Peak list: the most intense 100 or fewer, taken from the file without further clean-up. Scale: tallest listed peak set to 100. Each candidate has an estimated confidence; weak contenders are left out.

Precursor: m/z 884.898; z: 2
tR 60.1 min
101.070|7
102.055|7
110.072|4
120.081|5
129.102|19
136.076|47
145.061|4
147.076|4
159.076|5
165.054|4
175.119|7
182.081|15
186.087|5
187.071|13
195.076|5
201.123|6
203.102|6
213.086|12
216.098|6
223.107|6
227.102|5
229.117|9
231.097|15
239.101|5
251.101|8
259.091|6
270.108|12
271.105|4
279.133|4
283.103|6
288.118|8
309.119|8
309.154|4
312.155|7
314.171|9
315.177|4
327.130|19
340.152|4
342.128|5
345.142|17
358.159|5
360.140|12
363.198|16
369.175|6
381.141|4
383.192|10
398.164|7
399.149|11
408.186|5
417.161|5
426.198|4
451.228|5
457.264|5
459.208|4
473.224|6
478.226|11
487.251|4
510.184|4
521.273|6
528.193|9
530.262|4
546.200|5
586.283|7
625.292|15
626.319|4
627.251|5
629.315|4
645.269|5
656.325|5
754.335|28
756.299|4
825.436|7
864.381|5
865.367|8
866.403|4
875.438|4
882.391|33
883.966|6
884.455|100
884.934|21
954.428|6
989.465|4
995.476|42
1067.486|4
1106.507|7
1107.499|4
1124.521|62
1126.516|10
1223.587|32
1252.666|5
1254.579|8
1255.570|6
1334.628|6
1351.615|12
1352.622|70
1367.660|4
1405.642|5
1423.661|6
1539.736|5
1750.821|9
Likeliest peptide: GETEEVELQEFDSTR [99%]
Chemical formula: C73H113N19O32; Taxon: Mus musculus
Marked peaks:
175.119  y1
363.198  y3
478.226  y4
625.292  y5
754.335  y6
882.391  y7
995.476  y8
1124.521  y9
1223.587  y10
1352.622  y11
187.071  b2
288.118  b3
417.161  b4
546.200  b5
645.269  b6
864.381  y7-H2O
865.367  y7-NH3
1106.507  y9-H2O
1334.628  y11-H2O
270.108  b3-H2O
399.149  b4-H2O
528.193  b5-H2O
756.299  b7-H2O
159.076  a2
201.123  internal-EV-CO
203.102  internal-ET-CO
213.086  internal-ET-H2O
229.117  internal-EV
231.097  internal-ET
259.091  internal-EE
340.152  internal-EEV-H2O
342.128  internal-ETE-H2O
358.159  internal-EEV
360.140  internal-ETE
459.208  internal-TEEV
101.070  imm(Q)
102.055  imm(E)
120.081  imm(F)

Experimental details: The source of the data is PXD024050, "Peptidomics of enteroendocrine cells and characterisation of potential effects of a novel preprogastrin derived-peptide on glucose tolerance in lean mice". The analysed material came from Mus musculus. Was there a digestion step? No, the peptides were measured without protease treatment. Spectra were acquired on Q Exactive.